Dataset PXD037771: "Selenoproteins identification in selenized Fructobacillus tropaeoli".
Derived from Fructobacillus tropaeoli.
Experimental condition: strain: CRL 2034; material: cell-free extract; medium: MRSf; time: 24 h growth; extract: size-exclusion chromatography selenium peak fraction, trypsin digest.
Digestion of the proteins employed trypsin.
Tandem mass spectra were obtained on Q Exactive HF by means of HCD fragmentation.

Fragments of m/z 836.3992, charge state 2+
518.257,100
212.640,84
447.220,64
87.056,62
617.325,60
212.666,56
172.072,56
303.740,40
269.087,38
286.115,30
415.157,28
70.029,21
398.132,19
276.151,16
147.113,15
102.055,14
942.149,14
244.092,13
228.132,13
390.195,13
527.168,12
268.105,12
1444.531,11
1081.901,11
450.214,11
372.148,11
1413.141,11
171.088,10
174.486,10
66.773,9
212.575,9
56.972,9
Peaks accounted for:
| m/z | ion |
|---|---|
| 147.113 | y1 +K |
| 390.195 | y3 +NE |
| 447.220 | y4 +G |
| 518.257 | y5 +A |
| 617.325 | y6 +V |
| 172.072 | b2 +NG |
| 286.115 | b3 +N |
| 415.157 | b4 +E |
| 268.105 | b3-H2O |
| 269.087 | b3-NH3 |
| 398.132 | b4-NH3 |
| 527.168 | b5-NH3 |
| 87.056 | a1 |
| 244.092 | int(NE) |
| 372.148 | int(AGNE) |
| 102.055 | immonium E |
Peptide: NGNEENLANVVAGNEK 0.99
Mods: none | Calculated mass: 1670.7860 Da | Protein: Glycine--tRNA ligase beta subunit (glyS, A0ABM9MSU6) | Organism: Fructobacillus tropaeoli